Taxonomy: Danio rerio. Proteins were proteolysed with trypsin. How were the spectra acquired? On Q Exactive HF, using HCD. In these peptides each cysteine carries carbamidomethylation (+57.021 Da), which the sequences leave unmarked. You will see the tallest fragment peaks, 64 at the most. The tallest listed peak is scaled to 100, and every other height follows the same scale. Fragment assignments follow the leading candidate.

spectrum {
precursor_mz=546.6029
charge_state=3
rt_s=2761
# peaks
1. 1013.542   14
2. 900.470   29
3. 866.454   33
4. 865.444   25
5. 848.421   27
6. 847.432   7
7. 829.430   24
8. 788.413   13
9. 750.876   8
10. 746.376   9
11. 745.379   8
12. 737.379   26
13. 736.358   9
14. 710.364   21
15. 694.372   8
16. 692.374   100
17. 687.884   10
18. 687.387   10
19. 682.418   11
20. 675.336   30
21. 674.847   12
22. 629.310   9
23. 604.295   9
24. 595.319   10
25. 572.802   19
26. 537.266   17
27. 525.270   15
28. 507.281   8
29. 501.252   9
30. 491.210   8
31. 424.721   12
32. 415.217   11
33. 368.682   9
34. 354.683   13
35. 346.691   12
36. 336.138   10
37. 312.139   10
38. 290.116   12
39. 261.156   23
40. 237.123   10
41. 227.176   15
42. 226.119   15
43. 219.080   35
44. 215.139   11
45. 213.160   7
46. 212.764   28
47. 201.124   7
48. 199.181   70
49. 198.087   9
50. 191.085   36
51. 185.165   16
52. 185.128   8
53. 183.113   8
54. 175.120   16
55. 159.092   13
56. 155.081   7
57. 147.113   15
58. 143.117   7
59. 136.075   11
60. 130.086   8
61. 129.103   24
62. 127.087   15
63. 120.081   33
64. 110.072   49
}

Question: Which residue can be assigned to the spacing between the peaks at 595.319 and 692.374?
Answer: Observed difference: 97.055. Matching residue: proline (P). Residue mass: 97.053.

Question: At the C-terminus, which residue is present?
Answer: R, arginine.

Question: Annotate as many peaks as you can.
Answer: {"175.120": "y1 +R", "595.319": "y5", "692.374": "y6 +P", "346.691": "y6^2", "829.430": "y7 +H", "415.217": "y7^2", "900.470": "y8 +A", "507.281": "y9^2 +L", "572.802": "y10^2 +M", "674.847": "y12^2 +GF", "710.364": "y13^2 +A", "219.080": "b2 +M[Oxidation]A", "290.116": "b3 +A", "155.081": "b2-CH4SO", "226.119": "b3-CH4SO", "191.085": "a2", "525.270": "precursor-CH4SO^3", "183.113": "internal-VT-H2O", "185.128": "internal-LA", "201.124": "internal-VT", "336.138": "internal-GFM", "110.072": "imm H", "120.081": "imm F", "136.075": "imm Y"}

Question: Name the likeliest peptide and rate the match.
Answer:
#1 M[Oxidation]AAGFMLAHPYGVTR: 0.99

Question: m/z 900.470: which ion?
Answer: The peak at m/z 900.470 is y8: the last 8 residues (AHPYGVTR), charge 1+.

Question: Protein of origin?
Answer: Alpha-amylase (amy2al2, Q6DHR7), residues 338 to 352.

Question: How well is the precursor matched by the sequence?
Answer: Error in ppm: +0.9 (calculated m/z 546.6024).